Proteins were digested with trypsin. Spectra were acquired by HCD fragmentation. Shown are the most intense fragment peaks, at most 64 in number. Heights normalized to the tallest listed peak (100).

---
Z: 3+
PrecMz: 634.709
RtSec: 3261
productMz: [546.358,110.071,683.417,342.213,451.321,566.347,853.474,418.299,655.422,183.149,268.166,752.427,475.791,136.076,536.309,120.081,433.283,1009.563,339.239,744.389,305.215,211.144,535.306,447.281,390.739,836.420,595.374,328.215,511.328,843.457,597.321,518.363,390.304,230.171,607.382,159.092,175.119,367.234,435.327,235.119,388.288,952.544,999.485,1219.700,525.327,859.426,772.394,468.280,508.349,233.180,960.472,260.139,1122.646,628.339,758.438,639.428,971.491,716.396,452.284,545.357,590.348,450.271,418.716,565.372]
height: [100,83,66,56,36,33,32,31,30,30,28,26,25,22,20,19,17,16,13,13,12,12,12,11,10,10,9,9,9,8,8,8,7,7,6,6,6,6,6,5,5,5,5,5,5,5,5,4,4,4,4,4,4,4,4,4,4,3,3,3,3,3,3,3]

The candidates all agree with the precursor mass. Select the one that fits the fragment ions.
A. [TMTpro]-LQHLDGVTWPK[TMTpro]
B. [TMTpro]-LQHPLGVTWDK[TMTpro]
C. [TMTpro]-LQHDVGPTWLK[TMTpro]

B, which is [TMTpro]-LQHPLGVTWDK[TMTpro]. Number of matched b and y ions: 6 for A, 16 for B and 6 for C.

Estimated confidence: confident
Fragment assignments:
m/z 110.07: imm(H)
m/z 159.09: imm(W)
m/z 183.15: int(PL-CO)
m/z 211.14: int(PL)
m/z 235.12: int(HP)
m/z 268.17: int(PLG)
m/z 305.22: tag ion
m/z 342.21: b(3)++
m/z 367.23: int(PLGV)
m/z 390.30: a(1)+
m/z 390.74: b(4)++
m/z 418.30: b(1)+
m/z 447.28: b(5)++
m/z 451.32: y(1)+
m/z 468.28: int(PLGVT)
m/z 475.79: b(6)++
m/z 518.36: a(2)+
m/z 525.33: b(7)++
m/z 546.36: b(2)+
m/z 566.35: y(2)+
m/z 655.42: a(3)+
m/z 683.42: b(3)+
m/z 752.43: y(3)+
m/z 853.47: y(4)+
m/z 952.54: y(5)+
m/z 1009.56: y(6)+
m/z 1122.65: y(7)+
m/z 1219.70: y(8)+